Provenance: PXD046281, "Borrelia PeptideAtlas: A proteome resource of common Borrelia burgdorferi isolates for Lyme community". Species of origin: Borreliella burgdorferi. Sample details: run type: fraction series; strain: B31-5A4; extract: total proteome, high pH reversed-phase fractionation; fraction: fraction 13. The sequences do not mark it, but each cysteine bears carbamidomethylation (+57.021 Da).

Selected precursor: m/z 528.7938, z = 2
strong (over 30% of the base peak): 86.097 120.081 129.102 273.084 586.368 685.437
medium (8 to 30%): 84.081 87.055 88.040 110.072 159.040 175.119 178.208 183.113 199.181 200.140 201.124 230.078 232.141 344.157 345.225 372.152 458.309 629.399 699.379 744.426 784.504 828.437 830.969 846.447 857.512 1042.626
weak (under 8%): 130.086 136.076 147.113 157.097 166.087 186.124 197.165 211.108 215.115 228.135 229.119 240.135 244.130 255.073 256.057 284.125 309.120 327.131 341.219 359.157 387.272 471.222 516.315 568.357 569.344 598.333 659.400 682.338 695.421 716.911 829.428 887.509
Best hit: (ac)-DN(deam)VVQIIGR
Conf.: 90%
Close rivals: none found
PTMs: acetylation on the N-terminus and deamidation on N2
Calculated mass: 1055.5611 Da
Mass error: +11.3 ppm
Intensity explained: 35%
Bonds covered: 7 of 8
Assignments:
| m/z | ion |
|---|---|
| 86.097 | imm. L/I |
| 88.040 | imm. D |
| 175.119 | y1 |
| 215.115 | y2-NH3 |
| 232.141 | y2 |
| 341.219 | internal VQI |
| 345.225 | y3 |
| 458.309 | y4 |
| 569.344 | y5-NH3 |
| 586.368 | y5 |
| 685.437 | y6 |
| 784.504 | y7 |